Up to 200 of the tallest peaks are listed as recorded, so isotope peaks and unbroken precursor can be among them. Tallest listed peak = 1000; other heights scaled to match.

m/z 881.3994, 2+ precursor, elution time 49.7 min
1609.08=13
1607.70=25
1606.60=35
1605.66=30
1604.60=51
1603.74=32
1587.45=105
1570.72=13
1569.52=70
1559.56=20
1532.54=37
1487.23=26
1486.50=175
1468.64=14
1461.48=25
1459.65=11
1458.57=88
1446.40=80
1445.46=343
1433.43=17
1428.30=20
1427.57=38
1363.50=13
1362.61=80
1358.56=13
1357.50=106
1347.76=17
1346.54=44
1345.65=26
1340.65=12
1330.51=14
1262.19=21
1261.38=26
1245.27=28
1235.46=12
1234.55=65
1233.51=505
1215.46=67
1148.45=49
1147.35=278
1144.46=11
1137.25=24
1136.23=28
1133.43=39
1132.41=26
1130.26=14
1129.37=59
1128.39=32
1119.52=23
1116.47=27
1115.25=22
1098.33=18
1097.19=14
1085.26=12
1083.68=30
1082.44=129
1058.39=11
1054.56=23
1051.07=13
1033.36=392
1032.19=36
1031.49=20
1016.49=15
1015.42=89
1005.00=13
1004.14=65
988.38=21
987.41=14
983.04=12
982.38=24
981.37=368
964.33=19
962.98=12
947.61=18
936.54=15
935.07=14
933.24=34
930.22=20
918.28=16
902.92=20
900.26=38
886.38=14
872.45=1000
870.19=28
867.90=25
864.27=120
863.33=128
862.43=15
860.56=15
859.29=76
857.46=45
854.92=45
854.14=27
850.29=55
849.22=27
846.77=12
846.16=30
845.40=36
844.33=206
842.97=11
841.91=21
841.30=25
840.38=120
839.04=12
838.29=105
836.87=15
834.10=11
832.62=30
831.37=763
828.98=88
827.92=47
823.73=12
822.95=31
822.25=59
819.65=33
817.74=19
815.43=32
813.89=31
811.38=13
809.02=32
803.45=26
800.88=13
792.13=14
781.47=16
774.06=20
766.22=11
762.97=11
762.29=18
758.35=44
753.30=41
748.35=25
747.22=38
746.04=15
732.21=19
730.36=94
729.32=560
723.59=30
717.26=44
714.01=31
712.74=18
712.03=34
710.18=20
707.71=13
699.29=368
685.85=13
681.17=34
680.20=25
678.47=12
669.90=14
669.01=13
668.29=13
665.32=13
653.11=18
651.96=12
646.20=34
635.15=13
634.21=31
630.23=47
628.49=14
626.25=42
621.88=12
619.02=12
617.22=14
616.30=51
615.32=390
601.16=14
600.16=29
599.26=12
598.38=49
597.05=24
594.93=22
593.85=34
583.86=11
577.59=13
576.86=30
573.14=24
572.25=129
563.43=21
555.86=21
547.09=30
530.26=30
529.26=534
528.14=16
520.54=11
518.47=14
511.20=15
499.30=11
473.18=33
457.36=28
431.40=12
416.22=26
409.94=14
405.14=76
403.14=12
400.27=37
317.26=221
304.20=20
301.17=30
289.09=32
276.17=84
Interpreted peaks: y2 +TR = 276.17, y3 +E = 405.14, y5 +PL = 615.32, y6 +N = 729.32, y7 +D = 844.33, y8 +H = 981.37, y9 +T = 1082.44, y10 +C(+47.98) = 1233.51, y12 +PD = 1445.46, b1 +(+229.16)-S = 317.26, b3 +PD = 529.26, b4 +C(+47.98) = 680.20, b7 +THD = 1033.36, b8 +N = 1147.35, b10 +PL = 1357.50, b11 +E = 1486.50, b12 +T = 1587.45, y10-H2O = 1215.46, y12-H2O = 1427.57, b6-H2O = 900.26, b7-H2O = 1015.42, b8-H2O = 1129.37, b12-H2O = 1569.52, a1 = 289.09, a5 = 753.30, a11 = 1458.57, a12 = 1559.56, parent-H2O^2 = 872.45, b3 13C = 530.26, y5 13C = 616.30, y6 13C = 730.36, y7 13C = 845.40, y8 13C = 982.38, b7-H2O 13C = 1016.49, b8-H2O 13C = 1130.26, b8 13C = 1148.45, y10 13C = 1234.55, b10 13C = 1358.56, y12 13C = 1446.40
Ranked matches:
- (+229.16)-SPDC(+47.98)THDNPLETR	good
PTMs: a TMT 6/10/11-plex tag on the N-terminus and trioxidation on C4
Chemical formula: C67[13C]4H113N20[15N]O29S
Monoisotopic mass: 1760.7838 Da
Intensity explained: 54%
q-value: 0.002
Taxon: Mus musculus

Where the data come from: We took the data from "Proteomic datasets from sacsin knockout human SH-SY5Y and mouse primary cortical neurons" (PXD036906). The sample was taken from Mus musculus. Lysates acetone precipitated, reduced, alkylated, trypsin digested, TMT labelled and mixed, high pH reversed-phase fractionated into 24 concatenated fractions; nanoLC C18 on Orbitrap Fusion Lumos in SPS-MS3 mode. Digestion enzyme: trypsin. Fragmented using CID. Fragment tolerance: 0.5 m/z.